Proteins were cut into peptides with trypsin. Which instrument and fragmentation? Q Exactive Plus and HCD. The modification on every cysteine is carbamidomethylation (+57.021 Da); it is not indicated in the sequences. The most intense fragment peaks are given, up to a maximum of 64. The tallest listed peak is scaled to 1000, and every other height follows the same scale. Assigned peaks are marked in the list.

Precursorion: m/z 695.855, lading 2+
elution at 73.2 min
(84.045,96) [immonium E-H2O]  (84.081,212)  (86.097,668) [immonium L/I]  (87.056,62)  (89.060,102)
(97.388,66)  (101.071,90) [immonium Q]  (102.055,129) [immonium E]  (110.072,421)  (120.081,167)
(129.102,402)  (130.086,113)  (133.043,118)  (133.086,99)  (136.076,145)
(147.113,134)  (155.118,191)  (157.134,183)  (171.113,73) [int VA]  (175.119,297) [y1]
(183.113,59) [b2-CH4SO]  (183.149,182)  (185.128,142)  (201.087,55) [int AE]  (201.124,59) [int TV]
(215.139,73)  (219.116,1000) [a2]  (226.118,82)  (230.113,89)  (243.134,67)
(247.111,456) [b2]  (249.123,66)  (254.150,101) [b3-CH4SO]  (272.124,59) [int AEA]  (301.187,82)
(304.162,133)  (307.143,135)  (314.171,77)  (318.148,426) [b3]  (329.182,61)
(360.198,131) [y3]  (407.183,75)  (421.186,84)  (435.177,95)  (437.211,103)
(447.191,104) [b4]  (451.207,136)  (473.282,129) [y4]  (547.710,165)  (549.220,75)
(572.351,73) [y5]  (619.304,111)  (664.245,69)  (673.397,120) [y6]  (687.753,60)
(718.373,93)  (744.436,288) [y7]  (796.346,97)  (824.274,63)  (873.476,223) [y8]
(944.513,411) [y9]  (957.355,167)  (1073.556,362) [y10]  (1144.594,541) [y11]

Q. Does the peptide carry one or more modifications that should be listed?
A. Yes. To report: oxidation on M1.

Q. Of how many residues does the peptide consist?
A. It contains 13 residues.

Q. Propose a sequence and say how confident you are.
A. M(ox)VAEAEATVLGQR
Conf.: high